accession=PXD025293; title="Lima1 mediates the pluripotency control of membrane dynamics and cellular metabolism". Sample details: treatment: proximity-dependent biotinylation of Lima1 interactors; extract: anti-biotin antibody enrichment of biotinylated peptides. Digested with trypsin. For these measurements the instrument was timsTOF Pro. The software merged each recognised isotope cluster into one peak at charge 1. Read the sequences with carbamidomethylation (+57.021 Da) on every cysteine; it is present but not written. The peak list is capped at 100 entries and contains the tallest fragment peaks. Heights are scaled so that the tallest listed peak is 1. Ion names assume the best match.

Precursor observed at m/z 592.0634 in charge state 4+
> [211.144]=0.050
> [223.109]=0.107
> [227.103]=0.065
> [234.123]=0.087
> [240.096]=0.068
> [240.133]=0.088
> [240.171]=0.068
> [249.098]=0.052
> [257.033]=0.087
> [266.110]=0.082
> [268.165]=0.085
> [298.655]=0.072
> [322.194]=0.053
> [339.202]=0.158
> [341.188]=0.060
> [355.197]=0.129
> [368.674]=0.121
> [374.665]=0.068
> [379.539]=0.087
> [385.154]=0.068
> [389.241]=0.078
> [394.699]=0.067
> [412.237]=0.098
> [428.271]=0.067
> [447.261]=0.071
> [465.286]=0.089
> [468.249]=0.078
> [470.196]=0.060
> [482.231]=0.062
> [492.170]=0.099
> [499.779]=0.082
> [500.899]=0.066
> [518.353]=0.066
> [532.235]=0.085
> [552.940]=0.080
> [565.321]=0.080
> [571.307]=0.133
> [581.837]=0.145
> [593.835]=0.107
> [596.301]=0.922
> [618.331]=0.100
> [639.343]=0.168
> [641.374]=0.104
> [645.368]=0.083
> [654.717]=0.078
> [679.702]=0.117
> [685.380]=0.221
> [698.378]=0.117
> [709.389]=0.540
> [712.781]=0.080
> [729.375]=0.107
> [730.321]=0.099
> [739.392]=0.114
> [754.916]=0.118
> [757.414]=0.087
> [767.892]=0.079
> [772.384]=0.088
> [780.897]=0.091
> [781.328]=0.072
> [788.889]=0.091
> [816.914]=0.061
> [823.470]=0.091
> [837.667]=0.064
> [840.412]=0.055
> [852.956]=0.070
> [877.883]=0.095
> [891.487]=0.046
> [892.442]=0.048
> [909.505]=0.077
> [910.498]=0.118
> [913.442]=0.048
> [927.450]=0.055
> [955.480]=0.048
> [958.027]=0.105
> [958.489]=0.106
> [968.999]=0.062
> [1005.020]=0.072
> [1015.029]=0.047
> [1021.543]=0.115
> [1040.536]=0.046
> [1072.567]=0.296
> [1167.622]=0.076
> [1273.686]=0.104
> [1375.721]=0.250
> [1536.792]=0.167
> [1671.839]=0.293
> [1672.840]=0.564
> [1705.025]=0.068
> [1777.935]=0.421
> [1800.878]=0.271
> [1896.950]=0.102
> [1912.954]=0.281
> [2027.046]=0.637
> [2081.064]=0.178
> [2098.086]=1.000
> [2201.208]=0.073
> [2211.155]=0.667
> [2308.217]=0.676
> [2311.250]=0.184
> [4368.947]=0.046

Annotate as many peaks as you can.
- y_4, 596.30
- y_4²⁺, 298.66
- y_5 +L, 709.39
- y_5²⁺, 355.20
- y_7 +SI, 909.51
- y_8 +Y, 1072.57
- y_12²⁺, 767.89
- y_13 +H, 1671.84
- y_14 +E, 1800.88
- y_16 +IL, 2027.05
- y_17 +A, 2098.09
- y_18 +L, 2211.16
- y_19 +P, 2308.22
- b_3 +GPL, 268.17
- b_4 +A, 339.20
- b_14²⁺, 772.38
- y_7-H2O, 891.49
- y_15-NH3, 1896.95
- y_16-H2O²⁺, 1005.02
- y_17-NH3, 2081.06
- y_17-H2O²⁺, 1040.54
- a_3, 240.17
- int. PL, 211.14
- y_13 isotope, 1672.84

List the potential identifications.
GPLAILEHFDTVYSILHHFR
Confidence: 99%
Next best: none

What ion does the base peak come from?
Peak m/z 2098.086 -> y_17: the last 17 residues (AILEHFDTVYSILHHFR), charge 1+.